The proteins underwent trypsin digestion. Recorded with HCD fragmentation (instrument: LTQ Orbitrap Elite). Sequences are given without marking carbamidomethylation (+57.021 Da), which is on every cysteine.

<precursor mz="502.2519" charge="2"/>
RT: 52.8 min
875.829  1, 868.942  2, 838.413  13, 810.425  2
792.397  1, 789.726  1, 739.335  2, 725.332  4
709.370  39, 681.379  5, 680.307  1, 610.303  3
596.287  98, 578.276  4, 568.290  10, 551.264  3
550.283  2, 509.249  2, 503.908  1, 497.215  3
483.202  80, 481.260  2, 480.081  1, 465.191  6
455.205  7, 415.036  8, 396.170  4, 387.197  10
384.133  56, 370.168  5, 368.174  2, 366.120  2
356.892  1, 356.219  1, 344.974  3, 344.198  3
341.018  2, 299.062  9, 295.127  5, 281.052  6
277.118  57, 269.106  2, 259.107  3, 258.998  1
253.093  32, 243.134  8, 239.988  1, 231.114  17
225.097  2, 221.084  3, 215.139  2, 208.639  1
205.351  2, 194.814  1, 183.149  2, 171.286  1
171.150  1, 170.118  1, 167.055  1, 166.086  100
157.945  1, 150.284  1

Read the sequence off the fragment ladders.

Precursor record: m/z 502.2519 | charge 2+ | neutral mass 1002.489 Da.

From the N-terminus, the b series, with one proton (1.007) as its origin:
b2 253.093: +252.086 = a gap that could be D + H
b3 384.133: +131.040 = M
b4 483.202: +99.069 = V
b5 596.287: +113.085 = L/I
b6 709.370: +113.083 = L/I
b7 838.413: +129.043 = E
Interval from the last b ion to the full peptide (MH+ less H2O): 147.07 = F

Putting the steps together: {252.086}MVLLEF. This is not a full sequence. Read L as L or I.

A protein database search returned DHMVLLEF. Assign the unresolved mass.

DH accounts for the 252.086 gap (calc. 252.086).
The peptide's calculated mass is 1002.484 Da.

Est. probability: 99%
Labelled peaks:
166.086 y1
596.287 b5
483.202 b4
277.118 y2-H2O
384.133 b3
709.370 b6
253.093 b2
231.114 internal MV
838.413 b7
568.290 a5
243.134 internal LE
455.205 a4
465.191 b4-H2O
295.127 y2
681.379 a6
578.276 b5-H2O
344.198 internal MVL
225.097 a2
366.120 b3-H2O
368.174 internal HMV
269.106 internal HM
215.139 internal LE-CO
481.260 internal HMVL
356.219 internal LLE